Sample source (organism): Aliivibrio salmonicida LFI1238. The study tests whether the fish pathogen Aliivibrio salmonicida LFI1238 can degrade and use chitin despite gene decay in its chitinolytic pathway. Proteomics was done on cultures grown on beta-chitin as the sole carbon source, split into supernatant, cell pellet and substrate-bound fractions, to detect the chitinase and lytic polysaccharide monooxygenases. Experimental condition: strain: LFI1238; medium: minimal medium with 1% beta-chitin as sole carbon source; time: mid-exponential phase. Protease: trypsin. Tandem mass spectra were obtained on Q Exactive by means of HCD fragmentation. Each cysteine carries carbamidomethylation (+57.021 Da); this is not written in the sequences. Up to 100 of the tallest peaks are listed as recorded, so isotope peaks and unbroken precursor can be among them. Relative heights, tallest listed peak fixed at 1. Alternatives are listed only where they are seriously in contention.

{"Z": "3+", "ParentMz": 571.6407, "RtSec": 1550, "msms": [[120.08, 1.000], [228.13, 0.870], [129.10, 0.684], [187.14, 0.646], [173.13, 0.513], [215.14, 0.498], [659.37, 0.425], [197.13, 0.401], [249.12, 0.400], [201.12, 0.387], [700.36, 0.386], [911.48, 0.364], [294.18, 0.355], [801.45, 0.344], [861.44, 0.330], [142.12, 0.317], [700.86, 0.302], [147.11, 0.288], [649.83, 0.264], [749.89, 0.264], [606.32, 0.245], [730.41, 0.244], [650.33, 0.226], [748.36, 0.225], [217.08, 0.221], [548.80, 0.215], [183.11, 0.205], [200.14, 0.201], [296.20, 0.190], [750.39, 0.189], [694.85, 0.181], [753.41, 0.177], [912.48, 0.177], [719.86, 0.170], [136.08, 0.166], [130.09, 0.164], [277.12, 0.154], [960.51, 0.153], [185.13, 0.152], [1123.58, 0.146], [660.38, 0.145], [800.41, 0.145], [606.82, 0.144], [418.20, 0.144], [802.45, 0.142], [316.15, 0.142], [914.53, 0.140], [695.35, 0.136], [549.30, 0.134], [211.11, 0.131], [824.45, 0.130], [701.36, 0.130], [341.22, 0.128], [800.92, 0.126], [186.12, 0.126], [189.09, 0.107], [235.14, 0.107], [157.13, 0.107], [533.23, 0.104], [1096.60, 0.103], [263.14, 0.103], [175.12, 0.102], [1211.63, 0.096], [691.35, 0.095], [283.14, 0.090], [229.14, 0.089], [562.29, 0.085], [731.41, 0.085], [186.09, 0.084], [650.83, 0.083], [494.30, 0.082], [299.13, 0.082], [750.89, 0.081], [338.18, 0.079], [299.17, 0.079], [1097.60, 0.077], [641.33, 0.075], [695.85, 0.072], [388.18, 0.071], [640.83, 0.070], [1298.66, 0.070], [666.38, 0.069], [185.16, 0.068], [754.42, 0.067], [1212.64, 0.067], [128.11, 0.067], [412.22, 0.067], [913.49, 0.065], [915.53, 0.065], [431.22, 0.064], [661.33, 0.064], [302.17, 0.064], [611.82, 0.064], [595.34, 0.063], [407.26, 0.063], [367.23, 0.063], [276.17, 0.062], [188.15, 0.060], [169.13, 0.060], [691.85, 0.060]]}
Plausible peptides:
1. ITVTSN[+0.9840]GKSASATSLFK [confident]
Error: +0.6 ppm
Intensity explained: 58%
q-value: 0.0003
Labelled peaks:
imm F 120.08
y1-H2O 129.10
a2 187.14
internal TV-CO 173.13
b2 215.14
b2-H2O 197.13
internal TV 201.12
y14(2+) 700.36
y9 911.48
y2 294.18
y14(2+) iso1 700.86
y1 147.11
y13(2+) 649.83
y15(2+) 749.89
y12(2+) 606.32
y13(2+) iso1 650.33
y11(2+) 548.80
internal TV-H2O 183.11
b3-H2O 296.20
y15(2+) iso1 750.39
y7 753.41
y9 iso1 912.48
y1-NH3 130.09
y16(2+) 800.41
y12(2+) iso1 606.82
y11(2+) iso1 549.30
y8 824.45
y14(2+) iso2 701.36
y16(2+) iso1 800.92
internal GK 186.12
internal TS 189.09
y11 1096.60
y12 1211.63
y14-H2O(2+) 691.35
y13(2+) iso2 650.83
y4 494.30
y15(2+) iso2 750.89
y11 iso1 1097.60
y13-NH3(2+) 641.33
internal SN[+0.9840]GK 388.18
y13-H2O(2+) 640.83
y13 1298.66
y6 666.38
y7 iso1 754.42
y12 iso1 1212.64
y9 iso2 913.49
internal TVT 302.17
y5 595.34
y3 407.26
y2-H2O 276.17
a2 iso1 188.15
y14-H2O(2+) iso1 691.85